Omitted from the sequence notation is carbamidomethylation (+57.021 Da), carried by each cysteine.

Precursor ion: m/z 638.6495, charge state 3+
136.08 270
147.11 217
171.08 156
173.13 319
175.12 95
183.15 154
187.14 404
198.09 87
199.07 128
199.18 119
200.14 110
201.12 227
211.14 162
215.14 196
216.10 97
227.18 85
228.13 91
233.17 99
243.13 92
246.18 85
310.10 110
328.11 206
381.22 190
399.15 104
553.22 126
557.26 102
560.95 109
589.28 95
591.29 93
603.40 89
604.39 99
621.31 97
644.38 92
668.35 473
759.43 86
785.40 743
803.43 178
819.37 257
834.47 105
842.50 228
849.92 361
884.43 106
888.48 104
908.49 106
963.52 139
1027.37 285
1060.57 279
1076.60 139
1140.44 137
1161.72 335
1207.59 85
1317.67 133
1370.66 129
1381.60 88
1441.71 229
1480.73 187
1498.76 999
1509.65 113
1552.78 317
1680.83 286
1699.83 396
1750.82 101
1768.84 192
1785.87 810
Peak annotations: none
Proposed peptide: no confident match

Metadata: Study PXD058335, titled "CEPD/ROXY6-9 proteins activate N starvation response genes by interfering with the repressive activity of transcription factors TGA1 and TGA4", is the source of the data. Sample from Arabidopsis thaliana. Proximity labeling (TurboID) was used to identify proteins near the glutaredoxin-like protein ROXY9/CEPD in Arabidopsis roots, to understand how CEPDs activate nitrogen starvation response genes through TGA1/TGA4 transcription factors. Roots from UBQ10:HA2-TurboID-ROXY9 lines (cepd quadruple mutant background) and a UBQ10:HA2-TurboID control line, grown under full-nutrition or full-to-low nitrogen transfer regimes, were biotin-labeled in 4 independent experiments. Sample conditions: strain: Col-0; material: root; treatment: biotin 150 µM, 1 h; extract: streptavidin pull-down of biotinylated proteins. The digestion used trypsin. Measurements were performed with Q Exactive HF as the instrument. Where isotope peaks gave a fragment's charge, it was converted to its singly charged m/z.